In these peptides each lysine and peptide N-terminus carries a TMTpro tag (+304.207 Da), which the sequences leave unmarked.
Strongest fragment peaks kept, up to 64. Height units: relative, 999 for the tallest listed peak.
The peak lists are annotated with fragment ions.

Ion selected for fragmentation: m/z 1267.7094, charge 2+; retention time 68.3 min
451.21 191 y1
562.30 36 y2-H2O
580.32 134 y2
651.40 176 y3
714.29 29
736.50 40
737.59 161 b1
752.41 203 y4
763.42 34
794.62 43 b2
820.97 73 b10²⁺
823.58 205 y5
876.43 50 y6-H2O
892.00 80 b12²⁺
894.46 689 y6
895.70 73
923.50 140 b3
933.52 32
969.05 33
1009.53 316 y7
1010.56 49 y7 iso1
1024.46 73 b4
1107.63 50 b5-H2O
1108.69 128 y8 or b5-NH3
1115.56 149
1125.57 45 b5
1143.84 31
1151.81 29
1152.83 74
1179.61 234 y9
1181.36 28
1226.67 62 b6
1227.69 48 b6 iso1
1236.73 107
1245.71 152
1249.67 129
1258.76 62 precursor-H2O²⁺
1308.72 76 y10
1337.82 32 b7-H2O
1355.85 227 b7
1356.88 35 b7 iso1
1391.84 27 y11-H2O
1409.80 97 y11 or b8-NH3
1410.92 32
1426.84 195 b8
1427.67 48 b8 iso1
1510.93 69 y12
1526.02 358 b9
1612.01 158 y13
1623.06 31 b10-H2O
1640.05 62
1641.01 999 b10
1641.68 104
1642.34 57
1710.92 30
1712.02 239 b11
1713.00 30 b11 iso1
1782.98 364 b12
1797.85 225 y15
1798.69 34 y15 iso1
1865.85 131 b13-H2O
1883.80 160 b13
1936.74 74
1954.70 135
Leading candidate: KGETTTEAVDAATAEK
Certainty: almost certain
Runners-up: none
Mods: only the fixed ones
Precursor error: -0.6 ppm
Explained intensity: 83%
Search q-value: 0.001
From protein: Immunoglobulin G-binding protein G (spg, P06654)
Residues: 239-254
Taxon: Streptococcus sp.
Peptide ends: one end was not made by the enzyme
Residues the ladder does not order: none

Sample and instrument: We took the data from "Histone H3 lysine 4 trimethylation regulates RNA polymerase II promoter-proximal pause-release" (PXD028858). organism=Mus musculus. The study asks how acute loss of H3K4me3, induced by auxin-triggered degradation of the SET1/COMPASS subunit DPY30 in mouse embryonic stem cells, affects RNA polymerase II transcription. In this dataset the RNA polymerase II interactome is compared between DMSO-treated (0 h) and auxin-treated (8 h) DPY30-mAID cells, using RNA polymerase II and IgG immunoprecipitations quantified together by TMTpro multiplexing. Cell lysates immunoprecipitated with anti-RNAPII (8WG16) or IgG, on-bead trypsin/LysC digestion, TMTpro labelling, pooled, high-pH reversed-phase fractionation into 4 fractions plus unfractionated; nanoAcquity LC on Orbitrap Fusion Lumos. Digestion enzyme: trypsin. Mass spectrometer: Orbitrap Fusion Lumos. Fragmentation method: CID. The fragment scans are low resolution (about ±0.5 m/z).